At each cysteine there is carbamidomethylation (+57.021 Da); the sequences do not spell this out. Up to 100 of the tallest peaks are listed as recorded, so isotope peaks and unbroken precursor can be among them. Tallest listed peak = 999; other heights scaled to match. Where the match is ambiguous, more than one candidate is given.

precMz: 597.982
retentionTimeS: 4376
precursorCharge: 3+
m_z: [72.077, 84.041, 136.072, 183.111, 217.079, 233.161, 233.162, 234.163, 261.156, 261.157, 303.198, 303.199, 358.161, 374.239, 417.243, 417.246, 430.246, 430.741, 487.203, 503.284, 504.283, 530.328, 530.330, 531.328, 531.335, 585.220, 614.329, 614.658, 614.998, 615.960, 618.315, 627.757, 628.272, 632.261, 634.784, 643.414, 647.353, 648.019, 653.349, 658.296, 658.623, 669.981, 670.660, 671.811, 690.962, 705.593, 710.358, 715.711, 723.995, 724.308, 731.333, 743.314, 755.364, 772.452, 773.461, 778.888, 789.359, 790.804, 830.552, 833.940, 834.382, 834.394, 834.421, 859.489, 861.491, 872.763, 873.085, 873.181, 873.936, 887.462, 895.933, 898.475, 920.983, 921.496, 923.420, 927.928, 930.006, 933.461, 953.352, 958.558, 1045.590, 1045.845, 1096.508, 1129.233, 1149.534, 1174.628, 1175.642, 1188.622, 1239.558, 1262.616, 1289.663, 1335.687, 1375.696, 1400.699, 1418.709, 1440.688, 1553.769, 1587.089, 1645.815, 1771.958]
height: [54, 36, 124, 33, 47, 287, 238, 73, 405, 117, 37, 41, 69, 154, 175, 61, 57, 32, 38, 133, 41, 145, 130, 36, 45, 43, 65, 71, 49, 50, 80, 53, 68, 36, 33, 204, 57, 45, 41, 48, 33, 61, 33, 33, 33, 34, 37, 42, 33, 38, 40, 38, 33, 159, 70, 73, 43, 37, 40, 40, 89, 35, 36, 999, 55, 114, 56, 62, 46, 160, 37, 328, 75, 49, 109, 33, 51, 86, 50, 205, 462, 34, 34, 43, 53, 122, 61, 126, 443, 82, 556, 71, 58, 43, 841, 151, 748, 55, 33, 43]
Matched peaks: 233.162 a2; 234.163 a2 13C; 261.157 b2; 303.199 y3; 358.161 internal IED; 374.239 b3; 417.246 y4; 430.246 y8++; 487.203 internal IEDE; 503.284 b4; 530.330 y5; 531.335 y5 13C; 618.315 b5; 643.414 y6; 772.452 y7; 773.461 y7 13C; 834.382 b7; 859.489 y8; 933.461 b8; 958.558 y9; 1045.590 y10; 1149.534 b10; 1174.628 y11; 1262.616 b11; 1289.663 y12; 1375.696 b12; 1400.699 y13-H2O; 1418.709 y13; 1645.815 b15
Ranking:
1. FIIEDESVSEILNGVK: 99%
PTMs: none; Formula: C80H130N18O28; Calculated mass: 1790.9302 Da; Backbone bonds with an ion: 13 of 15; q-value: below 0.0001; Protein: Small ribosomal subunit protein eS1 (rps3ae, A0A1N5VJT7); Position in protein: 161-176; Organism: Cuniculiplasma divulgatum; Order taken from the database: F1-I2, G14-V15

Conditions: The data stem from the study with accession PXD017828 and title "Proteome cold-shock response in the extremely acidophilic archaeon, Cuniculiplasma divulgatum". The biological source of the sample is Cuniculiplasma divulgatum. Sample details: strain: S5 (JCM 30642T); material: cells; medium: modified DSMZ medium 88. The enzyme used for digestion was trypsin.